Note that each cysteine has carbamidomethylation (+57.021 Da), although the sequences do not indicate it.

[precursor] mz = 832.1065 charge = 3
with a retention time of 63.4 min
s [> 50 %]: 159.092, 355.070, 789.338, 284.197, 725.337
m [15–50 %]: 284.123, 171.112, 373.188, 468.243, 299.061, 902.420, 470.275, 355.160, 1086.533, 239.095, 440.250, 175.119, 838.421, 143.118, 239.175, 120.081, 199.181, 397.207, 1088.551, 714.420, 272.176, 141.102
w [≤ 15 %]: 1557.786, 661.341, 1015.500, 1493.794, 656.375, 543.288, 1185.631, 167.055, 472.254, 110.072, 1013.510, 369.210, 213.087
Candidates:
#1 GIIWPDAIAPFQVAILPM[+15.9949]NM[+15.9949]HK [good]
Modified residues: oxidation on M18 and oxidation on M20 | Mass error: +2.6 ppm | Bond coverage: 8 of 21
Fragment ions: 789.34: y6, 902.42: y7 +L, 1015.50: y8 +I, 1086.53: y9 +A, 1557.79: y13, 171.11: b2 +GI, 284.20: b3 +I, 470.28: b4 +W, 725.34: y6-CH4SO, 838.42: y7-CH4SO, 1493.79: y13-CH4SO, 143.12: a2, 213.09: internal PD, 284.12: internal PDA, 373.19: internal PFQ, 397.21: internal PDAI, 468.24: internal PDAIA, 472.25: internal PFQV, 543.29: internal PFQVA, 656.38: internal PFQVAI, 110.07: H immonium, 120.08: F immonium, 159.09: W immonium

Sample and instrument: Peptides were produced with trypsin as the protease. The mass spectrometer used was Q Exactive, with HCD as the fragmentation method.